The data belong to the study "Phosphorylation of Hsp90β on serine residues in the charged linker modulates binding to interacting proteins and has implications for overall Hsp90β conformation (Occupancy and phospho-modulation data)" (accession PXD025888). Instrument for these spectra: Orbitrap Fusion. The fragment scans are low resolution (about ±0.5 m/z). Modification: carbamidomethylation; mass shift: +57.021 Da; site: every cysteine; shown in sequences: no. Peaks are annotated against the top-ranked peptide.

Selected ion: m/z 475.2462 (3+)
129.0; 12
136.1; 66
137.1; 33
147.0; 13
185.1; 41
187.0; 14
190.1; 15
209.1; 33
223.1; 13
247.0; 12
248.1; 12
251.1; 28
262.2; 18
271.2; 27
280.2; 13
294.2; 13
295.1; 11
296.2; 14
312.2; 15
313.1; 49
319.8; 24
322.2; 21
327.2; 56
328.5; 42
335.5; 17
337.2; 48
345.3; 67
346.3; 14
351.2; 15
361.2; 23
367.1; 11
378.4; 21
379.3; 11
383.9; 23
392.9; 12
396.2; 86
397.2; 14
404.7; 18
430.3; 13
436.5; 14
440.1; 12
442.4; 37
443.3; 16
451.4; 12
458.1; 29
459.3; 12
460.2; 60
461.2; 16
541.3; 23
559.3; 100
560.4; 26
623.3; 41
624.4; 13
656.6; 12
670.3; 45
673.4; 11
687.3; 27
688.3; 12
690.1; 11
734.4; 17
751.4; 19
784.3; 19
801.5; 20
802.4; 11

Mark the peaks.
185.1 is y1 +R[+10.0083], 313.1 is y2 +Q, 460.2 is y3 +M[+15.9949], 623.3 is y4 +Y, 312.2 is y4^2+, 751.4 is y5 +Q, 559.3 is b5, 280.2 is b5^2+, 673.4 is b6 +N, 337.2 is b6^2+, 801.5 is b7 +Q, 296.2 is y2-17, 190.1 is b2-18, 327.2 is b3-18, 541.3 is b5-18, 136.1 is imm Y, 461.2 is y3 isotope, 560.4 is b5 isotope, 624.4 is y4 isotope, 802.4 is b7 isotope

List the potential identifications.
{"K[+8.0142]AHLTNQYM[+15.9949]QR[+10.0083]": "99%"}